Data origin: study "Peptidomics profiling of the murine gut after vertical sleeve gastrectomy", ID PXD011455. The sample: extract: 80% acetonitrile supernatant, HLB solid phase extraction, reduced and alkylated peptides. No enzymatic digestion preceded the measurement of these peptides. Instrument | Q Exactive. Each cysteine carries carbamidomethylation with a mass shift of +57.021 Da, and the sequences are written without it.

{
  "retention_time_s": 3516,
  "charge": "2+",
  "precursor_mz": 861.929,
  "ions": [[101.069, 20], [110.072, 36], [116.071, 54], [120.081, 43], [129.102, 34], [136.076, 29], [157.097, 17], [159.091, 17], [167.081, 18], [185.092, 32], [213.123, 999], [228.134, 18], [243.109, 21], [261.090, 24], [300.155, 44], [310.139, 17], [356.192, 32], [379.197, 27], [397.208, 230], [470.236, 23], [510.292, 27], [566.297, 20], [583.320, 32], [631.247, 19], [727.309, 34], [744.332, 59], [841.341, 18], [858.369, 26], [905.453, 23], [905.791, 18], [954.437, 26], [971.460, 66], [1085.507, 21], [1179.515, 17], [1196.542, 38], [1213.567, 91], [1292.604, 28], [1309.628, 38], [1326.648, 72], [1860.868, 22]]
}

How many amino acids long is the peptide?
The peptide has 15 residues.

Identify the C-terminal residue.
Proline, written P.

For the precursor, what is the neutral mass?
Mass (neutral) 1721.843 Da, computed as (m/z − 1.00728) × 2.

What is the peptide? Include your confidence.
MEQQNLNLNQIPSPP
Conf.: confident, 99%
Close rivals: nothing close

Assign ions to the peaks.
immonium Q: 101.069
y1: 116.071
int PS-28: 157.097
int PS-18: 167.081
int PS: 185.092
y2: 213.123
int NL: 228.134
int QN: 243.109
b2: 261.090
y3: 300.155
int QNL: 356.192
y4-18: 379.197
y4: 397.208
int QNLN: 470.236
y5: 510.292
b5: 631.247
b6-17: 727.309
b6: 744.332
b7: 858.369
b8-17: 954.437
b8: 971.460
b9: 1085.507
b10-17: 1196.542
b10: 1213.567
b11-17: 1309.628
b11: 1326.648

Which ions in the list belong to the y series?
y1, y2, y3, y4 and y5.

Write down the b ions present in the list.
b2, b5, b6, b7, b8, b9, b10 and b11.